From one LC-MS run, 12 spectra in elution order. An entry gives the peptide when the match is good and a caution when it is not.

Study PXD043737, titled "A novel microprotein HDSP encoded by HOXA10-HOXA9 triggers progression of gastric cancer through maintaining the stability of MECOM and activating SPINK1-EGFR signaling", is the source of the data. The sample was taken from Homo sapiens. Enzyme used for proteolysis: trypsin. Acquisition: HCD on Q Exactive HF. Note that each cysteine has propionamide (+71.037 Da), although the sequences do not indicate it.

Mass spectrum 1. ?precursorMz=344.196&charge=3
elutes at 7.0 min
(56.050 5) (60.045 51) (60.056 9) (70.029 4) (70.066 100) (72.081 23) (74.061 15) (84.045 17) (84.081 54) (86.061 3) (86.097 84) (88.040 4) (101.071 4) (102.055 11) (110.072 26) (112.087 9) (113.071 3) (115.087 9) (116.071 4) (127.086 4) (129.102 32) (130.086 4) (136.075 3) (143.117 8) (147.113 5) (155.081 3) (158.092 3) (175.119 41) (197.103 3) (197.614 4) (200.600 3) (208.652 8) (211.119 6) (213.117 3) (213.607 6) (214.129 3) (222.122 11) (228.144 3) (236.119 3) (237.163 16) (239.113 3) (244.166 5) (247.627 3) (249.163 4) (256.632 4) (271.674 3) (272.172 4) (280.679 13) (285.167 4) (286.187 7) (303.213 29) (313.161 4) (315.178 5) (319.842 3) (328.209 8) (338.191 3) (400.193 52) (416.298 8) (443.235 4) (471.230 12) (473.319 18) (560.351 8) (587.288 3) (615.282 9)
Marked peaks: 175.119 y1, 303.213 y2, 416.298 y3, 208.652 y3++, 473.319 y4, 237.163 y4++, 560.351 y5, 280.679 y5++, 228.144 b2, 285.167 b3, 400.193 b4, 200.600 b4++, 471.230 b5, 236.119 b5++, 615.282 b7, 158.092 y1-NH3, 286.187 y2-NH3, 271.674 y5-H2O++, 211.119 b2-NH3, 443.235 a5, 587.288 a7, 338.191 precursor-H2O+++, 60.045 imm(S), 84.081 imm(K-NH3), 86.097 imm(L/I), 88.040 imm(D), 112.087 imm(R-NH3)
First choice: GR[+14.0157]GDASGLKR
How sure: probable
Competing matches: none

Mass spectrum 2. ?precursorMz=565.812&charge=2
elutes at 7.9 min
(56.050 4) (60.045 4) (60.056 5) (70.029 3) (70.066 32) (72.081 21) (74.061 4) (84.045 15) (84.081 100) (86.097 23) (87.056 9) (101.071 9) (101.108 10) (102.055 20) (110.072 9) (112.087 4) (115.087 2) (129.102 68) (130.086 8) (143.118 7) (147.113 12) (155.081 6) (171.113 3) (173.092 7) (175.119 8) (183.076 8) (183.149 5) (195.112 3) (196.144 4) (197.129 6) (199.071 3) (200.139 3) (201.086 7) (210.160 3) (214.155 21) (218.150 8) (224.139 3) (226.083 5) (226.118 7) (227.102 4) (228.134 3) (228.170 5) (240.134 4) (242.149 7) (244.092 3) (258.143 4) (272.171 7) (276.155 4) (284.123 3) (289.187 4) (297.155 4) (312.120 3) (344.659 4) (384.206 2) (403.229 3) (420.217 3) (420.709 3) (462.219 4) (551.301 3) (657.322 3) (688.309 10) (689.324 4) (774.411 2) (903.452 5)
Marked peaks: 147.113 y1, 218.150 y2, 289.187 y3, 403.229 y4, 774.411 y8, 903.452 y9, 228.170 b2, 129.102 y1-H2O, 130.086 y1-NH3, 200.139 y2-H2O, 210.160 b2-H2O, 101.108 a1, 60.045 imm(S), 72.081 imm(V), 84.081 imm(K-NH3), 86.097 imm(L/I), 87.056 imm(N)
First choice: KVQ[+0.9840]SGNINAAK
How sure: probable
Competing matches: none

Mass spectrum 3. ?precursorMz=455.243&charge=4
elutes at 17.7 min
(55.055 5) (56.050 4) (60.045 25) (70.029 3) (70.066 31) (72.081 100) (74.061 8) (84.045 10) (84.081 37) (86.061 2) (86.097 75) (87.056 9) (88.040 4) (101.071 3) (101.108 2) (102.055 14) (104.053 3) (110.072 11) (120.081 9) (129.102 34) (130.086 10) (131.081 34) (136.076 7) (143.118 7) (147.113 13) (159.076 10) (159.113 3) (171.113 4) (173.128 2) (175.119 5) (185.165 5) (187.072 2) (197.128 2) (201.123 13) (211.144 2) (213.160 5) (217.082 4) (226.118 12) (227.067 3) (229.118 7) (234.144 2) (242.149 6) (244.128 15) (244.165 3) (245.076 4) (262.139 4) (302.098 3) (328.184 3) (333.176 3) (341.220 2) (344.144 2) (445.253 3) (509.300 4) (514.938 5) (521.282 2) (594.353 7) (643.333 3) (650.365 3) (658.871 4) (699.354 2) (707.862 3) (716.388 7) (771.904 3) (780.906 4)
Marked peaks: 147.113 y1, 74.061 y1++, 262.139 y2, 333.176 y3, 445.253 y8++, 509.300 y9++, 594.353 y11++, 658.871 y12++, 716.388 y13++, 780.906 y14++, 159.076 b2, 129.102 y1-H2O, 130.086 y1-NH3, 244.128 y2-H2O, 650.365 y12-NH3++, 771.904 y14-H2O++, 60.045 a1, 131.081 a2, 143.118 internal AV-CO, 171.113 internal AV, 173.128 internal IS-CO, 187.072 internal EG, 201.123 internal IS, 217.082 internal SE, 227.067 internal ED-H2O, 229.118 internal VE, 245.076 internal ED, 302.098 internal DEG, 344.144 internal VED, 72.081 imm(V), 84.045 imm(E-H2O), 84.081 imm(K-NH3), 86.097 imm(L/I), 88.040 imm(D), 101.108 imm(K), 102.055 imm(E)
First choice: SAVEDEGLKGK[+42.0470]ISEADK
How sure: likely
Competing matches: SAVEDEGLK[+42.0470]GKISEADK, unlikely

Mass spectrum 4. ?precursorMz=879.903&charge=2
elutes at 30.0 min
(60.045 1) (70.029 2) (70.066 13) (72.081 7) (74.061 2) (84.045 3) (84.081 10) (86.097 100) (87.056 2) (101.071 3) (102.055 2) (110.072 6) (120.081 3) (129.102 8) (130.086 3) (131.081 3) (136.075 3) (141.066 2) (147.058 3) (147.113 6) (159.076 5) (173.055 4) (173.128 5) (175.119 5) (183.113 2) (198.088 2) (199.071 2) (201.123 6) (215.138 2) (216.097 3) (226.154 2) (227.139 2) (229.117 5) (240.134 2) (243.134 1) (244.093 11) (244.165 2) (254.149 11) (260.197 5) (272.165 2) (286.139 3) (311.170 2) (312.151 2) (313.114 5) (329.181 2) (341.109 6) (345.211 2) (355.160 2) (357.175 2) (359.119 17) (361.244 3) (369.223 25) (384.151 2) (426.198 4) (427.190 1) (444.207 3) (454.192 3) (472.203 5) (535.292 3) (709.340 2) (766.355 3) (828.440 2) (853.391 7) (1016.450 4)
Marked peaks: 147.113 y1, 260.197 y2, 361.244 y3, 535.292 y4, 709.340 y5, 766.355 y6, 853.391 y7, 1016.450 y8, 159.076 b2, 272.165 b3, 444.207 b5, 129.102 y1-H2O, 130.086 y1-NH3, 141.066 b2-H2O, 254.149 b3-H2O, 426.198 b5-H2O, 131.081 a2, 244.165 a3, 173.055 internal N[+0.9840]G, 173.128 internal SL-CO, 183.113 internal SL-H2O, 201.123 internal SL, 215.138 internal TL, 229.117 internal LN[+0.9840], 244.093 internal N[+0.9840]GA, 286.139 internal LN[+0.9840]G, 357.175 internal LN[+0.9840]GA, 359.119 internal N[+0.9840]GAD, 60.045 imm(S), 74.061 imm(T), 84.081 imm(K-NH3), 86.097 imm(L/I), 136.075 imm(Y)
First choice: ASLN[+0.9840]GADIYSGCCTLK
How sure: probable
Competing matches: none

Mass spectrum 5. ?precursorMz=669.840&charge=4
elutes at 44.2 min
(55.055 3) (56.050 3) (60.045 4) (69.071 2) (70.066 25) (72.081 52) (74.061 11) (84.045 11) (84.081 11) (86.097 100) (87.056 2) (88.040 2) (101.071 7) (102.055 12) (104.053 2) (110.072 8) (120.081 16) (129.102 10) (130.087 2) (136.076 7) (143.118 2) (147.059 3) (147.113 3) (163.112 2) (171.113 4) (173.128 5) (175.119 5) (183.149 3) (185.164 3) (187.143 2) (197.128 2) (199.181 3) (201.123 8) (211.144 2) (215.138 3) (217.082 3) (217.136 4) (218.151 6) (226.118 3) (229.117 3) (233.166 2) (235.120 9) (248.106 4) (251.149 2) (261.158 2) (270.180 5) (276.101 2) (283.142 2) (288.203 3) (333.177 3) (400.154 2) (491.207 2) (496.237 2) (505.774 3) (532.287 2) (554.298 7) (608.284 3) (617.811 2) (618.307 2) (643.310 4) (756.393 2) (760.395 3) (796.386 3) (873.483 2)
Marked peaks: 175.119 y1, 532.287 y6, 760.395 y8, 873.483 y9, 505.774 y10++, 554.298 y11++, 276.101 b2, 400.154 b6++, 74.061 a1, 248.106 a2, 143.118 internal VA-CO, 171.113 internal VA, 183.149 internal LP-CO, 201.123 internal LD-CO, 211.144 internal LP, 217.082 internal DT, 229.117 internal LD, 235.120 internal PH, 251.149 internal HI, 270.180 internal VVA, 70.066 imm(P), 72.081 imm(V), 84.045 imm(E-H2O), 86.097 imm(L/I), 88.040 imm(D), 101.071 imm(Q), 102.055 imm(E), 110.072 imm(H)
First choice: TCEEHQLCVVAVLPHILDTGAAGR as its M+2 isotope
How sure: likely
Competing matches: none

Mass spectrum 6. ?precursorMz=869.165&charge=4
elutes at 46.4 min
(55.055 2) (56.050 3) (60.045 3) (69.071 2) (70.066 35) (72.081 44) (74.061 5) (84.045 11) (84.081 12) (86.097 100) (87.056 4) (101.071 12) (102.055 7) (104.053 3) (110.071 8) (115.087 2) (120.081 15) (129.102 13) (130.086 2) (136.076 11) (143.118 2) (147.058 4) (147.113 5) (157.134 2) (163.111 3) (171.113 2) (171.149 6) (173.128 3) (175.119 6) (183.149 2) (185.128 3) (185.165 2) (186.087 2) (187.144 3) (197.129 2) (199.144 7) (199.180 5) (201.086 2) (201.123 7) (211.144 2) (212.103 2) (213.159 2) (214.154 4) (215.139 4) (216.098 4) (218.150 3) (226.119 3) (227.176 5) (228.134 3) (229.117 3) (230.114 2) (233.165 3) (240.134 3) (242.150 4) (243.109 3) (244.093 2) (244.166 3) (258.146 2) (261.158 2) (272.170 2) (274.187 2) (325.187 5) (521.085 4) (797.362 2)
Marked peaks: -
First choice: no confident match

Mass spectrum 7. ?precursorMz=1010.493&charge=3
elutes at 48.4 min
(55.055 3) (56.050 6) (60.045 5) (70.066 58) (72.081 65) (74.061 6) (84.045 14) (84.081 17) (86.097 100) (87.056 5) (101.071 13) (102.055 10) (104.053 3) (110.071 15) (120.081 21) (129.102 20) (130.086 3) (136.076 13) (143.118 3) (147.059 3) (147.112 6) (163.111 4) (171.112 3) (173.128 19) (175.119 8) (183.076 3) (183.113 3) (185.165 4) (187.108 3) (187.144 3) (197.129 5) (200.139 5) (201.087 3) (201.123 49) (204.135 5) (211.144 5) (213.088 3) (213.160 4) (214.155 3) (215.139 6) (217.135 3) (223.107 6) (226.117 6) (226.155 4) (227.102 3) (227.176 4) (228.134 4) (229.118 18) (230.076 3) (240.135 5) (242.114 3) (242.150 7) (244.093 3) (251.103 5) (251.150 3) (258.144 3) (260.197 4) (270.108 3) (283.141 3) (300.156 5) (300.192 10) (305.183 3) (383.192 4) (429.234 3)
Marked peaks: -
First choice: no peptide assigned

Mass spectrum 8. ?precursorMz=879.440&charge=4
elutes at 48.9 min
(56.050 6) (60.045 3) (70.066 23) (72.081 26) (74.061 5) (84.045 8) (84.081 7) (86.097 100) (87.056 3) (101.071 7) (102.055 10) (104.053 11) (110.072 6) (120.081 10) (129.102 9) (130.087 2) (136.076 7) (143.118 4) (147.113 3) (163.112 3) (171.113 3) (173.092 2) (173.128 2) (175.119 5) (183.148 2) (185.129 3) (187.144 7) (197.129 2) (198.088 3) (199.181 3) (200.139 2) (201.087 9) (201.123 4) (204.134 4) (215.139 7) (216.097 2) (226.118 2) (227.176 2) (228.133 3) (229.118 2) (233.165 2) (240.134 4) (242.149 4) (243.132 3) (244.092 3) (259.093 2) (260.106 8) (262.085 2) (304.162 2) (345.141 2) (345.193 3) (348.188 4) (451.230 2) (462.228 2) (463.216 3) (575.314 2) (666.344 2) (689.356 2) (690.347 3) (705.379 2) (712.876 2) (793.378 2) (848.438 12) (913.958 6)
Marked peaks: 147.113 y1, 74.061 y1++, 204.134 y2, 348.188 y4, 462.228 y5, 575.314 y6, 689.356 y7, 215.139 b2, 848.438 b16++, 913.958 b17++, 666.344 b19+++, 129.102 y1-H2O, 130.087 y1-NH3, 197.129 b2-H2O, 242.149 b5-H2O++, 187.144 a2, 143.118 internal IG-CO, 171.113 internal IG, 173.092 internal TA, 185.129 internal LA, 198.088 internal GSA-H2O, 200.139 internal NL-CO, 201.087 internal AE, 201.123 internal ID-CO, 216.097 internal GSA, 228.133 internal NL, 229.118 internal ID, 243.132 internal EL, 244.092 internal DQ, 259.093 internal EE, 345.141 internal GSAE, 60.045 imm(S), 70.066 imm(P), 72.081 imm(V), 84.045 imm(E-H2O), 84.081 imm(K-NH3), 86.097 imm(L/I), 87.056 imm(N), 101.071 imm(Q), 102.055 imm(E), 104.053 imm(M), 110.072 imm(H), 120.081 imm(F)
First choice: TIGTKPVAHIDQFTADMLGSAELAEEVNLNGSGK as its M+1 isotope
How sure: possible
Competing matches: TIGTKPVAHIDQFTADMLGSAELAEEVN[+0.9840]LNGSGK, unlikely; TIGTKPVAHIDQFTADMLGSAELAEEVNLN[+0.9840]GSGK, unlikely

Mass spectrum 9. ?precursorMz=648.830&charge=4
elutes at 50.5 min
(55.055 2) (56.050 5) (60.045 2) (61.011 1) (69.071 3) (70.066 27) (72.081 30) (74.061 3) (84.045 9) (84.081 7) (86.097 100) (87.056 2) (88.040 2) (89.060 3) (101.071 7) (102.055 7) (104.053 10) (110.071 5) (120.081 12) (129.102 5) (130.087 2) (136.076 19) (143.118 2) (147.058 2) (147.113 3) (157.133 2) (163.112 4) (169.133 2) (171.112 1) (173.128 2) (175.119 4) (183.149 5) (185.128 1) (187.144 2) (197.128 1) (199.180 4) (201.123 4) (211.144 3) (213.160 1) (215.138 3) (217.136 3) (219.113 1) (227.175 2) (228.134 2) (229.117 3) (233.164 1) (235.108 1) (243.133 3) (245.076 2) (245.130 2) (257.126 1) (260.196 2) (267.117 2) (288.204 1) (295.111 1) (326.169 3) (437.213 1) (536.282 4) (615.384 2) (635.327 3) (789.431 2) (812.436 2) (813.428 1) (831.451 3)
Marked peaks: 147.113 y1, 74.061 y1++, 260.196 y2, 615.384 y5, 789.431 y6, 437.213 b4, 219.113 b4++, 536.282 b5, 812.436 b7, 129.102 y1-H2O, 130.087 y1-NH3, 143.118 internal GL-CO, 171.112 internal GL, 183.149 internal PI-CO, 201.123 internal EV-CO, 211.144 internal PI, 213.160 internal VI, 215.138 internal LE-CO, 217.136 internal MI-CO, 228.134 internal VQ, 229.117 internal EV, 243.133 internal LE, 245.076 internal DE, 245.130 internal MI, 257.126 internal QQ, 267.117 internal YM-CO, 295.111 internal YM, 326.169 internal PID, 70.066 imm(P), 72.081 imm(V), 84.045 imm(E-H2O), 84.081 imm(K-NH3), 86.097 imm(L/I), 88.040 imm(D), 101.071 imm(Q), 102.055 imm(E), 104.053 imm(M), 110.071 imm(H), 136.076 imm(Y)
First choice: HGLEVIYMIEPIDEYCVQQLK as its M+1 isotope
How sure: likely
Competing matches: none

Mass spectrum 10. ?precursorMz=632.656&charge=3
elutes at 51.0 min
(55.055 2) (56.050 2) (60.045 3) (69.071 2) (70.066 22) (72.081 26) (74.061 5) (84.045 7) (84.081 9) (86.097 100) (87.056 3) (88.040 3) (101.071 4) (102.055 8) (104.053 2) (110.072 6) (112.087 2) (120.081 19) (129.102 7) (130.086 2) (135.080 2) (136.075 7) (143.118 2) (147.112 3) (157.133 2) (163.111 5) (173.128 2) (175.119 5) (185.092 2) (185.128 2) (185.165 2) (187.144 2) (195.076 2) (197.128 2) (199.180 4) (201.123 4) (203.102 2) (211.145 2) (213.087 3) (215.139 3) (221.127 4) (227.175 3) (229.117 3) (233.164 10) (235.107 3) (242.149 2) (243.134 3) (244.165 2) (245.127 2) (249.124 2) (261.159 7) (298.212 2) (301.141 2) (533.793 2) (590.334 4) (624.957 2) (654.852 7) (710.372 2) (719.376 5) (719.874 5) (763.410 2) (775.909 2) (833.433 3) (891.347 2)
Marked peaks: 175.119 y1, 763.410 y7, 533.793 y9++, 590.334 y10++, 654.852 y11++, 719.376 y12++, 833.433 y14++, 245.127 y2-NH3, 710.372 y12-H2O++, 213.087 b2-H2O, 102.055 a1, 203.102 a2, 173.128 internal SI-CO, 201.123 internal SI, 215.139 internal LQ[+0.9840]-CO, 229.117 internal DL, 233.164 internal LF-CO, 243.134 internal LQ[+0.9840], 261.159 internal LF, 60.045 imm(S), 70.066 imm(P), 74.061 imm(T), 84.045 imm(E-H2O), 86.097 imm(L/I), 88.040 imm(D), 112.087 imm(R-NH3), 120.081 imm(F), 719.874 y12++ isotope
First choice: ETDLQ[+0.9840]ELFRPFGSISR
How sure: probable
Competing matches: none

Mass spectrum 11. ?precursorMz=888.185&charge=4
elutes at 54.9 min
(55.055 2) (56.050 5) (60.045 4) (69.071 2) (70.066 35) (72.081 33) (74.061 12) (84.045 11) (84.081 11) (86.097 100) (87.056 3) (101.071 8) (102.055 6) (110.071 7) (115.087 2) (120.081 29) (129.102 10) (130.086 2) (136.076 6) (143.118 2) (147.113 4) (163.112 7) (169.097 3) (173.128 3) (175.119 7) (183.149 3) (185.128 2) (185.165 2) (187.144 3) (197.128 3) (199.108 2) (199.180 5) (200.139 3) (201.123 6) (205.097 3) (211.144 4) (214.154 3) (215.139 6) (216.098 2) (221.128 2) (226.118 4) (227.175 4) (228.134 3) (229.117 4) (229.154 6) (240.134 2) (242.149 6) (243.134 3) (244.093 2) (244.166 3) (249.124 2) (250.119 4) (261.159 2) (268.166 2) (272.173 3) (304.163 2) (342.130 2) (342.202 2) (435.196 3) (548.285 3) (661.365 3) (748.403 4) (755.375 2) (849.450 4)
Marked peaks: 175.119 y1, 304.163 y2, 435.196 y3, 548.285 y4, 661.365 y5, 748.403 y6, 849.450 y7, 173.128 internal LS-CO, 199.180 internal LL-CO, 201.123 internal LS, 205.097 internal GF, 214.154 internal LQ-CO, 216.098 internal GGT, 221.128 internal FT-CO, 227.175 internal LL, 242.149 internal LQ, 244.093 internal DQ, 249.124 internal FT, 261.159 internal FL, 60.045 imm(S), 72.081 imm(V), 74.061 imm(T), 84.045 imm(E-H2O), 84.081 imm(K-NH3), 86.097 imm(L/I), 101.071 imm(Q), 102.055 imm(E), 110.071 imm(H), 120.081 imm(F)
First choice: KLSDQCTGLQGFLVFHSFGGGTGSGFTSLLMER as its M+1 isotope
How sure: possible
Competing matches: KLSDQCTGLQ[+0.9840]GFLVFHSFGGGTGSGFTSLLMER, unlikely; KLSDQ[+0.9840]CTGLQGFLVFHSFGGGTGSGFTSLLMER, unlikely

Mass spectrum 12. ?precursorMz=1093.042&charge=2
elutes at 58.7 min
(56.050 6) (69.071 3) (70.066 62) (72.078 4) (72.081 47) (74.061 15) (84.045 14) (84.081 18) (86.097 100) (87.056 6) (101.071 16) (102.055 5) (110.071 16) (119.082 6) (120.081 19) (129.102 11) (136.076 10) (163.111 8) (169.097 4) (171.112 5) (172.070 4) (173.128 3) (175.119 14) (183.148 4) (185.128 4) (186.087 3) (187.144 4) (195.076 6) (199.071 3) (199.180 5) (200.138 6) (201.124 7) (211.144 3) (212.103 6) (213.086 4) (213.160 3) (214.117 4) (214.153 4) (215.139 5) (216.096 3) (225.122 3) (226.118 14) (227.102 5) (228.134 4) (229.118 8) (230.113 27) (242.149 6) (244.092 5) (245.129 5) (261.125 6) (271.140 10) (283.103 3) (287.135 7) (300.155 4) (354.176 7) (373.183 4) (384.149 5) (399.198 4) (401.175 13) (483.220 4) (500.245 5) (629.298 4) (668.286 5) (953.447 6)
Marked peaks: 175.119 y1, 668.286 y5, 953.447 y8, 230.113 b2, 287.135 b3, 401.175 b4, 500.245 b5, 212.103 b2-H2O, 213.086 b2-NH3, 384.149 b4-NH3, 483.220 b5-NH3, 629.298 b6-H2O, 74.061 a1, 373.183 a4, 172.070 internal GN, 185.128 internal AI, 186.087 internal QG, 187.144 internal TL-CO, 214.117 internal NV, 215.139 internal TL, 245.129 internal LM, 271.140 internal GNV, 300.155 internal DAI, 399.198 internal QGNV, 72.081 imm(V), 84.045 imm(Q-NH3), 86.097 imm(L/I), 87.056 imm(N), 101.071 imm(Q), 120.081 imm(F)
First choice: TQGNVFATDAILATLMSCTR as its M+1 isotope
How sure: likely
Competing matches: NATNVEQSFM[+15.9949]TMAAEIKKR, unlikely